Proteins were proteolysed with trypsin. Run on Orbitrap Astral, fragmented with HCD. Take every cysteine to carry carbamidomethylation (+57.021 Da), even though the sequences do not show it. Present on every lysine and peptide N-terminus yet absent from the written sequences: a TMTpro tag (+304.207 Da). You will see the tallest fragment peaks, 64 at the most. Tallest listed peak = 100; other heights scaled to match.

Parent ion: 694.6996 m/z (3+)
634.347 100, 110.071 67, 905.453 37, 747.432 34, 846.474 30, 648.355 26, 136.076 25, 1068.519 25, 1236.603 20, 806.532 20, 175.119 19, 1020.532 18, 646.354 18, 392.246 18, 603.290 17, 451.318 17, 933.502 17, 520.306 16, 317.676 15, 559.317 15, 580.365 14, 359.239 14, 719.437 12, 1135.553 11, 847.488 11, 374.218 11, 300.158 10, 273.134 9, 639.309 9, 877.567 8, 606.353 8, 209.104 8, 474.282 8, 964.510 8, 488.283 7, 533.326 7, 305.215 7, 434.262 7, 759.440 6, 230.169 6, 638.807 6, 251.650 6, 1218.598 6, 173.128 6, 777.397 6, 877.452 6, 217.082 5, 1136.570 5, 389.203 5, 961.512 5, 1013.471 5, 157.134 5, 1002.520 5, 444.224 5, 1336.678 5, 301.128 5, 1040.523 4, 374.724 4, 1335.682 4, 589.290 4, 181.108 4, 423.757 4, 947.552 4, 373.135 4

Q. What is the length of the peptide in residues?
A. Residue count: 17.

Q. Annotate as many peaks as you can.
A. 175.119 -> y(1), 359.239 -> y(3), 488.283 -> y(4), 559.317 -> y(5), 646.354 -> y(6), 759.440 -> y(7), 846.474 -> y(8), 933.502 -> y(9), 1020.532 -> y(10), 1135.553 -> y(11), 1236.603 -> y(12), 1335.682 -> y(13), 392.246 -> b(1), 520.306 -> b(2), 634.347 -> b(3), 747.432 -> b(4), 947.552 -> b(6), 1002.520 -> y(10)-H2O, 1218.598 -> y(12)-H2O, 606.353 -> a(3), 719.437 -> a(4), 217.082 -> TD internal, 305.215 -> whole tag, 1336.678 -> y(13) isotope

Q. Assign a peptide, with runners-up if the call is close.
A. SQNIVTDSSSLSAEAIR
How sure: 0.99

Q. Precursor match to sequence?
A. Calculated m/z: 694.7048; error: -7.5 ppm.

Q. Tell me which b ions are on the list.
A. b1, b2, b3, b4 and b6.

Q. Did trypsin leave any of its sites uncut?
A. None present.